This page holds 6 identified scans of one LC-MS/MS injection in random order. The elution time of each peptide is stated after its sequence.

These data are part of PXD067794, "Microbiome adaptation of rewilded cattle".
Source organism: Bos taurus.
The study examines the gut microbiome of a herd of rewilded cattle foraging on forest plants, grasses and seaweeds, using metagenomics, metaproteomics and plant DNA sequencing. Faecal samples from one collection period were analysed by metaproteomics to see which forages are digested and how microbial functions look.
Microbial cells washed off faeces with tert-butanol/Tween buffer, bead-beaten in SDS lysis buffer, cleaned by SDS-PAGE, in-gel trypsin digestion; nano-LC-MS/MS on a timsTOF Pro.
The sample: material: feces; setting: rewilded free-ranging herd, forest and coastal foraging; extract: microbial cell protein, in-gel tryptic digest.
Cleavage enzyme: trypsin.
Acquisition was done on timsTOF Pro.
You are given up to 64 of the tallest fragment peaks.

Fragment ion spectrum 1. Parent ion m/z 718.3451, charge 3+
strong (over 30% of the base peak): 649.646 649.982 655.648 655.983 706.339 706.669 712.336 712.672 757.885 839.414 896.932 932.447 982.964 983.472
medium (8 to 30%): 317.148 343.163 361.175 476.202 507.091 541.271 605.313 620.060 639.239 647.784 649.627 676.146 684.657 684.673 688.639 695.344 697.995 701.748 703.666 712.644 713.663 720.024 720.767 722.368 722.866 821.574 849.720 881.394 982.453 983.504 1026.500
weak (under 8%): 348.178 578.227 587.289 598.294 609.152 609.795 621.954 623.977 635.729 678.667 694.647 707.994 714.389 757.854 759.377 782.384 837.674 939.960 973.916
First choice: TSTADYASFKVTGENDKYR (0.99)
Ion assignments: 343.16 -> b4-18, 348.18 -> y5^2, 361.18 -> b4, 476.20 -> b5, 541.27 -> y9^2, 605.31 -> y10^2, 655.65 -> y17^3, 655.98 -> y17^3 iso1, 684.66 -> y18^3, 695.34 -> y5, 712.34 -> prec-18^3, 712.67 -> prec-17^3, 722.37 -> y12^2, 722.87 -> y12^2 iso1, 757.89 -> y13^2, 839.41 -> y14^2, 881.39 -> y7, 896.93 -> y15^2, 932.45 -> y16^2, 982.45 -> y8, 982.96 -> y17^2, 983.47 -> y17^2 iso1, 1026.50 -> y18^2
Retention time: 27.4 min

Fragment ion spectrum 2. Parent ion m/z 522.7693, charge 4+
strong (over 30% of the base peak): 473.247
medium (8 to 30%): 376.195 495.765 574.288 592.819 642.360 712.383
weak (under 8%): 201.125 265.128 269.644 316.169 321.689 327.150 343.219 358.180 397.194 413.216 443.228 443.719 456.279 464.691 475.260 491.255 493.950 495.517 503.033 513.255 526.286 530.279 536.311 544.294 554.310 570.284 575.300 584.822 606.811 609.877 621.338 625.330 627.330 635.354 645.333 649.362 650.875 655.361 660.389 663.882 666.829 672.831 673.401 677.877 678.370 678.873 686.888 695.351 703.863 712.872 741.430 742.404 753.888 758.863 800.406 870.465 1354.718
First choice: KIWDVVEKADIGC[+57.0215]TPGSGR (0.99)
Ion assignments: 321.69 -> b5^2, 358.18 -> y4-18, 376.20 -> y4, 443.72 -> y9-18^2, 456.28 -> VVEK internal, 473.25 -> y5, 574.29 -> y6, 592.82 -> b10^2, 625.33 -> b5-17, 642.36 -> b5, 649.36 -> b11^2, 677.88 -> b12^2, 741.43 -> b6, 870.47 -> b7, 1354.72 -> b12
Retention time: 43.5 min

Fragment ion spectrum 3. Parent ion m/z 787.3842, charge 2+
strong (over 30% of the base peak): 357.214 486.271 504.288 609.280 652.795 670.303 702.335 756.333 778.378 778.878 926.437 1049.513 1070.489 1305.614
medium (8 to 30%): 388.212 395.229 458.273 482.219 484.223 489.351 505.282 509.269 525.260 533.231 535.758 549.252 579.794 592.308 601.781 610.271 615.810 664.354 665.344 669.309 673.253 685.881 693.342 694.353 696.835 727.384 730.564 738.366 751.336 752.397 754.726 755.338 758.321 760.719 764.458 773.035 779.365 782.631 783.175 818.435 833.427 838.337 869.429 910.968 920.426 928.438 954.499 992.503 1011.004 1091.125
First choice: GIVSFGSGLSC[+57.0215]NTFK (0.99)
Ion assignments: 357.21 -> b4, 395.23 -> y3, 486.27 -> b5-18, 504.29 -> b5, 509.27 -> y4, 535.76 -> y10^2, 609.28 -> y11^2, 652.80 -> y12^2, 669.31 -> y5, 693.34 -> y13-18^2, 702.34 -> y13^2, 756.33 -> y6, 778.38 -> prec-18^2, 778.88 -> prec-17^2, 818.44 -> b9, 869.43 -> y7, 926.44 -> y8, 1070.49 -> y10
Retention time: 52.7 min

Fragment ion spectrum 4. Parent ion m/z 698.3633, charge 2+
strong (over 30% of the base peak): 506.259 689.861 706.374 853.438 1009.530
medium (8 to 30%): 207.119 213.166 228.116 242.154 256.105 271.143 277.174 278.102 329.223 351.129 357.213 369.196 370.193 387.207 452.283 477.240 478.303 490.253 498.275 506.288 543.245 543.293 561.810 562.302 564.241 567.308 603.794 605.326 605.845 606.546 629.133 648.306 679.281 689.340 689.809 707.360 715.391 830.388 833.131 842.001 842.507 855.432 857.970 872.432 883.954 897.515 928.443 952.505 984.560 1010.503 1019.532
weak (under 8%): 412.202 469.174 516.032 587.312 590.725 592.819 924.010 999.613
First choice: WSIGVFTVTETR (0.99)
Ion assignments: 256.11 -> b2-18, 357.21 -> SIGV internal, 369.20 -> b3-18, 387.21 -> b3, 506.26 -> y4, 543.29 -> b5, 561.81 -> y10^2, 587.31 -> y5-18, 605.33 -> y5, 689.34 -> y6-17, 689.86 -> prec-17^2, 706.37 -> y6, 853.44 -> y7, 952.51 -> y8, 1009.53 -> y9
Retention time: 64.7 min

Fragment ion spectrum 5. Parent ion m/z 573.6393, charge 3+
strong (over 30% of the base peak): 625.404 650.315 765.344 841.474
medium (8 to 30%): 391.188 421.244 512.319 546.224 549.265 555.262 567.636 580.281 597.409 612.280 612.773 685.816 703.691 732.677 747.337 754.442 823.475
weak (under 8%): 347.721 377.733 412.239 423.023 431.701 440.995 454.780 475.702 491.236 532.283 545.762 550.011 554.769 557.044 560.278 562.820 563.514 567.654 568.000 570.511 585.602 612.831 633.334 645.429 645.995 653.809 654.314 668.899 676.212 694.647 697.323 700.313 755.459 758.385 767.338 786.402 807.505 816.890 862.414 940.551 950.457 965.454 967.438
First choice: IRELLESLDTEC[+57.0215]IK (0.99)
Ion assignments: 377.73 -> b6^2, 412.24 -> b7-18^2, 421.24 -> b7^2, 512.32 -> b4, 549.27 -> y4, 567.64 -> prec-18^3, 597.41 -> a5, 625.40 -> b5, 650.32 -> y5, 747.34 -> y6-18, 754.44 -> b6, 765.34 -> y6, 823.48 -> b7-18, 841.47 -> b7, 965.45 -> y8
Retention time: 47.9 min

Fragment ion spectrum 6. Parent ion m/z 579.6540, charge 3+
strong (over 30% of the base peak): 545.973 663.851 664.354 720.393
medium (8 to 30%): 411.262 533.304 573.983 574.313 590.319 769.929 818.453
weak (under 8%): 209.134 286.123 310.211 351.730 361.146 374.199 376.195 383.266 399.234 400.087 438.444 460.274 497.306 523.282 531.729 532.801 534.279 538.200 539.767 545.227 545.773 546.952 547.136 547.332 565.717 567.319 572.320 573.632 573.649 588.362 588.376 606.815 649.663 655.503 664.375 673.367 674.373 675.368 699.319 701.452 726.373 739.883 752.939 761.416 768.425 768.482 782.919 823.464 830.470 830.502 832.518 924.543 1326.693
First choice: TPVLFDAYEIKEAIK (0.99)
Ion assignments: 310.21 -> PVL internal, 383.27 -> a4, 411.26 -> b4, 460.27 -> y4, 532.80 -> y9^2, 545.97 -> y14^3, 573.65 -> prec-18^3, 573.98 -> prec-17^3, 574.31 -> prec-17^3 iso1, 588.38 -> y5, 590.32 -> y10^2, 663.85 -> y11^2, 664.35 -> y11^2 iso1, 673.37 -> b6, 701.45 -> y6, 720.39 -> y12^2, 726.37 -> b7-18, 761.42 -> y13-17^2, 769.93 -> y13^2, 818.45 -> y14^2, 830.50 -> y7, 1326.69 -> y11
Retention time: 59.4 min